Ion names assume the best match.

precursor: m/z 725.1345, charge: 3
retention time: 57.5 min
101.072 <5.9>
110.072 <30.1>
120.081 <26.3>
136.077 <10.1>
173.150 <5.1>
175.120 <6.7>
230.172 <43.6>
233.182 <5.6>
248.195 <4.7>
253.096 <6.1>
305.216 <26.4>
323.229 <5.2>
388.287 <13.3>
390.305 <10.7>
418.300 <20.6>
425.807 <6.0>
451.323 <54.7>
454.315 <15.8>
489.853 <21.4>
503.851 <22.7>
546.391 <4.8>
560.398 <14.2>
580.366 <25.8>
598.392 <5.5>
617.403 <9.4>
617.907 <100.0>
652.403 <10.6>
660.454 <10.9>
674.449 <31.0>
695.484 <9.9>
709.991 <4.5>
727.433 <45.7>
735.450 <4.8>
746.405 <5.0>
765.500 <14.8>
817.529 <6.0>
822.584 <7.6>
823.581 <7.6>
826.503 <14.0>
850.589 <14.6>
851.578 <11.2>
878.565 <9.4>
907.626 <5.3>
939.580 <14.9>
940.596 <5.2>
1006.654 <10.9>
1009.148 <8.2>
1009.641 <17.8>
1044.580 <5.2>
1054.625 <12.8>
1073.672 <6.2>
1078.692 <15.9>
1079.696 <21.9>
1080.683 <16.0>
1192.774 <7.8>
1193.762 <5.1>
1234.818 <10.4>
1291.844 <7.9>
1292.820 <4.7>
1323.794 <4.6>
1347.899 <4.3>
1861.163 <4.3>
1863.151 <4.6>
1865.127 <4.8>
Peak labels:
m/z 451.323: y1 +K[TMTpro]
m/z 580.366: y2 +E
m/z 727.433: y3 +F
m/z 826.503: y4 +V
m/z 939.580: y5 +L
m/z 1054.625: y6 +D
m/z 1323.794: y9 +GVI
m/z 418.300: b1 +[TMTpro]-L
m/z 425.807: b2++ +K[TMTpro]
m/z 907.626: b3 +G
m/z 454.315: b3++
m/z 503.851: b4++ +V
m/z 560.398: b5++ +I
m/z 1234.818: b6 +D
m/z 617.907: b6++
m/z 1347.899: b7 +L
m/z 674.449: b7++
m/z 390.305: a1
m/z 120.081: imm. F
m/z 305.216: intact tag
Top candidate: [TMTpro]-LK[TMTpro]GVIDLVFEK[TMTpro] 99%
Mods: a TMTpro tag on the N-terminus, a TMTpro tag on K2 and a TMTpro tag on K11 | Chemical formula: C84[13C]21H176N16[15N]6O25 | Matched intensity: 51% | Bonds covered: 10 of 10 | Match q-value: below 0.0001 | Taxon: Mus musculus | Measured neutral mass: 2172.382 Da | Order not fixed by the main ion series: none

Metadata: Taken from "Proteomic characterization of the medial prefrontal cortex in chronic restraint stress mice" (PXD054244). Species sampled: Mus musculus. The sample: material: medial prefrontal cortex. The peptides come from proteins digested with trypsin. Tandem mass spectra were obtained on Orbitrap Fusion Lumos.